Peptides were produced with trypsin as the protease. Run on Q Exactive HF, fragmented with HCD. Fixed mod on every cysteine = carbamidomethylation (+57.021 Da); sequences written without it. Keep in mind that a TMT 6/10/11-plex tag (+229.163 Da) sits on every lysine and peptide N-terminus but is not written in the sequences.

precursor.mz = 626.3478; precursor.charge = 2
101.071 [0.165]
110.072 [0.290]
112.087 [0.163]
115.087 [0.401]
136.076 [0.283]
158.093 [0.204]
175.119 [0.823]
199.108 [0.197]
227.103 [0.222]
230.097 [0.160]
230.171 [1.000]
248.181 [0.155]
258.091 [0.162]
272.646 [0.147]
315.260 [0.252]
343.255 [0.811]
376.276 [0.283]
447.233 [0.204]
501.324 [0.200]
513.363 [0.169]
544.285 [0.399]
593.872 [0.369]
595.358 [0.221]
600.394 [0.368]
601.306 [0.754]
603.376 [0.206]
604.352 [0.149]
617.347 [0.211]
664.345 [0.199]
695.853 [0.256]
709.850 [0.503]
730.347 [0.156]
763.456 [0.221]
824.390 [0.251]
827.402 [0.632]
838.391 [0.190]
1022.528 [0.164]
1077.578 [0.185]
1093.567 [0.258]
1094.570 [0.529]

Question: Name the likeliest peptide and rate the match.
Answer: {"GLTVYQGER": "98%"}

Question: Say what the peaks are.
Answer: y1 = 175.119, b3 = 501.324, b4 = 600.394, b5 = 763.456, b8 = 1077.578, y1-NH3 = 158.093, parent-H2O++ = 617.347, Imm-Q = 101.071, Imm-R-NH3 = 112.087, Imm-Y = 136.076, intact tag = 230.171
Likely interfering peptide: LPYGGQCRPCPCPEGPGSQR (4+), giving y4 = 447.233, y5 = 544.285, y6 = 601.306, y7 = 730.347, y8 = 827.402